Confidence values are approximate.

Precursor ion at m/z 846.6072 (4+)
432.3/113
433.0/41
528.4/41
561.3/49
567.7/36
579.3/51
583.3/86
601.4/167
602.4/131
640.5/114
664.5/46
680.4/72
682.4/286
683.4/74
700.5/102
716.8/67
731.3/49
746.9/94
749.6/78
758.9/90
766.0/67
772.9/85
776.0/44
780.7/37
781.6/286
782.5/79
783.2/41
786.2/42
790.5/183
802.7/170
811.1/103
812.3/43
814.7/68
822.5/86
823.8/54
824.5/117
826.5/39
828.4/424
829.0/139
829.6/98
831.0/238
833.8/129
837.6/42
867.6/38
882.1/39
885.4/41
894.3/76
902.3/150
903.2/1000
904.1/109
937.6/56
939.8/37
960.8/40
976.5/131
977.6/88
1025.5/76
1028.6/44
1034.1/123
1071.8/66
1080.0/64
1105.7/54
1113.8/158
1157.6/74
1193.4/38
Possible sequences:
- AGSTHILSFNEC[+57.0215]DM[+15.9949]PSQC[+57.0215]NM[+15.9949]DASSAADAHVK [secure]
PTMs: carbamidomethylation on C12, oxidation on M14, carbamidomethylation on C18 and oxidation on M20
Calculated mass: 3382.3959 Da
Share of listed intensity explained: 33%
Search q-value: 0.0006
Observed mass: 3382.400 Da
Assigned peaks:
640.5  y6
680.4  b7
746.9  y14(2+)
790.5  b14(2+)
811.1  y15(2+)
885.4  y9
902.3  y24(3+)
903.2  y17(2+)
976.5  y18(2+)
1028.6  b10
1034.1  y19(2+)
1113.8  y20(2+)
1157.6  b11

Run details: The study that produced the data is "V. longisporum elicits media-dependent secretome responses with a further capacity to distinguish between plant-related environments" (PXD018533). The sample is from Verticillium longisporum. Sample conditions: strain: Vl43; material: culture supernatant (exoproteome); medium: simulated xylem medium; time: 4 days in test medium after 4 days pre-culture. Cleavage enzyme: trypsin. How were the spectra acquired? On LTQ Orbitrap Velos, using CID. Fragments were measured at unit resolution, so match them within 0.5 m/z.